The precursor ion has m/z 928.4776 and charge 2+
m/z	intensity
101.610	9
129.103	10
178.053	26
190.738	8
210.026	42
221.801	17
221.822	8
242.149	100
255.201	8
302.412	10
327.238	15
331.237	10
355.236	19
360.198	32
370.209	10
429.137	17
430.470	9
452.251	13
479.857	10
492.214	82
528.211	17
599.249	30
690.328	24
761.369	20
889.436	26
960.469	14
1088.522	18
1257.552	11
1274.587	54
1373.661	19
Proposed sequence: GALIQVADQAQAC[+57.0215]AVANR
Est. probability: 99%
Also possible: none
Mods: carbamidomethylation on C13 | Chemical formula: C76H130N26O26S | Precursor error: +1.9 ppm | Backbone bonds with an ion: 10 of 17
Peak identities:
101.610	9	unknown
129.103	10	unknown
178.053	26	unknown
190.738	8	unknown
210.026	42	unknown
221.801	17	unknown
221.822	8	unknown
242.149	100	b3
255.201	8	unknown
302.412	10	unknown
327.238	15	a4
331.237	10	unknown
355.236	19	b4
360.198	32	y3
370.209	10	unknown
429.137	17	unknown
430.470	9	unknown
452.251	13	unknown
479.857	10	unknown
492.214	82	unknown
528.211	17	unknown
599.249	30	unknown
690.328	24	y6
761.369	20	y7
889.436	26	y8
960.469	14	y9
1088.522	18	y10
1257.552	11	y12-NH3
1274.587	54	y12
1373.661	19	y13

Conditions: Cleaved with trypsin. Acquisition instrument: Orbitrap Fusion. Note that fragments of known charge are reported as if singly charged.